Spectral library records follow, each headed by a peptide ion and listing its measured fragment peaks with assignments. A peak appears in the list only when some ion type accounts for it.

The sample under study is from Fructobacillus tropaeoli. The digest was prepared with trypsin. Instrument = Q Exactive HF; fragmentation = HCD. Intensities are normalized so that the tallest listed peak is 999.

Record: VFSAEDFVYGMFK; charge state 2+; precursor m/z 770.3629
60.045	11	S immonium
72.081	950	V immonium
84.045	44	E-H2O immonium
84.081	38	K-NH3 immonium
102.055	47	E immonium
104.053	44	M immonium
120.081	999	F immonium
129.102	75	y1-H2O
130.086	41	y1-NH3
131.082	79	internal SA-CO
136.076	38	Y immonium
147.113	96	y1
159.076	114	internal SA
173.092	30	internal AE-CO
201.087	32	internal AE
207.113	40	internal FS-CO
217.097	41	internal FS-H2O
219.149	873	a2
227.065	14	internal ED-H2O
235.107	78	internal FS
245.076	20	internal ED
247.144	331	b2
263.103	27	internal DF
263.139	26	internal VY
276.169	22	y2-H2O
294.181	139	y2
306.147	16	internal FSA
316.165	101	b3-H2O
334.175	81	b3
352.131	31	internal YGM
362.168	32	internal DFV
403.147	28	internal SAED
425.221	45	y3
482.243	156	y4
645.305	112	y5
649.283	15	b6
744.376	42	y6
Chance of being right: 99%

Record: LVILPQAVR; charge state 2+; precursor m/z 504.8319
70.066	49	P immonium
72.081	209	V immonium
84.045	22	Q-NH3 immonium
86.097	999	L/I immonium
101.071	29	Q immonium
158.092	12	y1-NH3
175.119	66	y1
185.165	456	a2
199.181	73	internal IL-CO
213.160	429	b2
226.118	29	internal PQ
227.175	33	internal IL
285.672	39	y5(2+)
297.156	23	internal PQA
326.244	119	b3
345.225	15	y3
553.315	21	y5-NH3
570.336	331	y5
683.420	80	y6
796.504	101	y7
Chance of being right: 99%

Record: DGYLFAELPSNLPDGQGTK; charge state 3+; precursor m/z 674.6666
70.066	511	P immonium
74.061	35	y1(2+)
84.045	41	E-H2O immonium
84.081	50	K-NH3 immonium
86.097	999	L/I immonium
87.056	87	N immonium
88.040	29	a1
101.071	47	Q immonium
102.055	48	E immonium
120.081	138	F immonium
129.102	72	y1-H2O
130.086	30	y1-NH3
136.076	908	Y immonium
147.113	64	y1
157.097	26	internal PS-CO
167.081	30	internal PS-H2O
173.056	40	b2
173.092	30	internal AE-CO
183.149	16	internal LP-CO
185.090	52	internal PS
191.118	53	internal FA-CO
193.097	15	internal GY-CO
200.140	36	internal NL-CO
201.088	97	internal AE
202.083	15	internal SN
211.145	17	internal LP
213.087	21	internal PD
215.139	55	internal EL-CO
219.112	107	internal FA
221.093	16	internal GY
228.135	29	internal NL
233.165	35	internal LF-CO
243.133	24	internal EL
261.160	48	internal LF
281.124	72	internal PSN-H2O
287.135	14	internal QGT
287.171	15	y3-H2O
299.135	123	internal PSN
305.181	45	y3
308.124	40	a3
314.170	31	internal AEL
332.197	25	internal LFA
334.177	40	internal GYL
336.119	323	b3
348.156	148	internal FAE
351.675	48	y7(2+)
398.167	17	internal PDGQ
412.219	75	internal LPSN
415.229	14	y4-H2O
416.217	25	y4-NH3
433.244	27	y4
449.203	65	b4
461.239	54	internal LFAE
490.262	137	y5
557.277	21	y11(2+)
605.285	61	y6
624.294	15	internal PSNLPD
667.304	29	b6
684.329	16	y7-H2O
702.340	300	y7
Chance of being right: 99%

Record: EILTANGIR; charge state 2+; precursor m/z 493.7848
74.061	41	T immonium
84.045	72	E-H2O immonium
86.097	999	L/I immonium
87.056	16	N immonium
102.055	50	a1
145.097	23	internal TA-CO
158.092	20	y1-NH3
173.091	24	internal TA
175.119	94	y1
186.087	11	internal AN
199.179	22	internal IL-CO
215.139	600	a2
225.122	47	b2-H2O
227.174	23	internal IL
243.133	138	b2
288.202	11	y2
338.203	29	b3-H2O
345.224	47	y3
356.215	10	b3
439.250	31	b4-H2O
442.239	24	y4-NH3
459.267	141	y4
530.304	211	y5
614.322	23	y6-NH3
631.351	311	y6
726.422	12	y7-H2O
744.435	141	y7
Chance of being right: 99%